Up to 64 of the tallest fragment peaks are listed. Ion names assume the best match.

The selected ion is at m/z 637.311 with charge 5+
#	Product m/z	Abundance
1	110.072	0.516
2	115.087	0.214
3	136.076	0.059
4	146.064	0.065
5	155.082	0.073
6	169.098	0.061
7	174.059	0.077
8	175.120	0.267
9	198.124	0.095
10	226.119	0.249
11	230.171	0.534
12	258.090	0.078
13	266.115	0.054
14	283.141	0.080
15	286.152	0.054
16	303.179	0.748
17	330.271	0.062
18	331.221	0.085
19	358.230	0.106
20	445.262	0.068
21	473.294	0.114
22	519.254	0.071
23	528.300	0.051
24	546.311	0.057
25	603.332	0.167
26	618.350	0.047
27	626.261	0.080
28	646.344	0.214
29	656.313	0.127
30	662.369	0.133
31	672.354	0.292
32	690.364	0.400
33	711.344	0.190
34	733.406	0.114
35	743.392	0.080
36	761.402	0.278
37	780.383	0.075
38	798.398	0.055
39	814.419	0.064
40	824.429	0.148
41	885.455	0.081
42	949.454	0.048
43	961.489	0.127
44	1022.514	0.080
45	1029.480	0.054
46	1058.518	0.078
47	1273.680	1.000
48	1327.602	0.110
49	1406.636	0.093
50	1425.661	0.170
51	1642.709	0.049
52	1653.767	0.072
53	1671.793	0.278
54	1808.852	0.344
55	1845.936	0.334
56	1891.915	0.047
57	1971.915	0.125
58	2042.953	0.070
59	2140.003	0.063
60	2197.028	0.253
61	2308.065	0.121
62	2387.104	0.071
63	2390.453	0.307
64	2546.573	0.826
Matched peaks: 175.120 y1 +R; 303.179 y2 +Q; 519.254 y4 +TD; 656.313 y5 +H; 1029.480 y8 +EML; 1671.793 y14; 1808.852 y15 +H; 1971.915 y16 +Y; 2042.953 y17 +A; 2140.003 y18 +P; 2197.028 y19 +G; 358.230 b1 +(tmt)-Q; 445.262 b2 +S; 546.311 b3 +T; 603.332 b4 +G; 690.364 b5 +S; 761.402 b6 +A; 286.152 y2-NH3; 1653.767 y14-H2O; 2308.065 y20-NH3; 528.300 b3-H2O; 672.354 b5-H2O; 743.392 b6-H2O; 662.369 a5; 733.406 a6; 155.082 GP internal; 169.098 AP internal; 198.124 PQ-CO internal; 226.119 PQ internal; 283.141 PQG internal; 110.072 imm. H; 136.076 imm. Y; 230.171 whole tag
Likeliest peptide: (tmt)-QSTGSAPQGPAYHGVNRTDEMLHTDQR
P(correct): 99%
Share of listed intensity explained: 55%
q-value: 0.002
Protein match: AT-rich interactive domain-containing protein 1A (ARID1A, O14497)
Taxon: Homo sapiens
Measured neutral mass: 3181.519 Da
Residues the ladder does not order: P7-Q8, G14-D19, E20-L22, T24-D25

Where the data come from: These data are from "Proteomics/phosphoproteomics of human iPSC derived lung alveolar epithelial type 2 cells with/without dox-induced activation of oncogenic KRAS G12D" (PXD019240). Organism of origin: Homo sapiens. Sample conditions: strain: iPSC line with NKX2-1 GFP and SFTPC tdTomato reporters; material: iPSC-derived alveolar epithelial type 2 cells; genotype: doxycycline-inducible KRAS G12D in AAVS1; extract: whole proteome; tmt mix: doxycycline vs vehicle. Enzyme: trypsin. Instrument: Q Exactive HF-X. These are deconvoluted peaks, so an ion of higher charge, the precursor included, can appear at its 1+ m/z.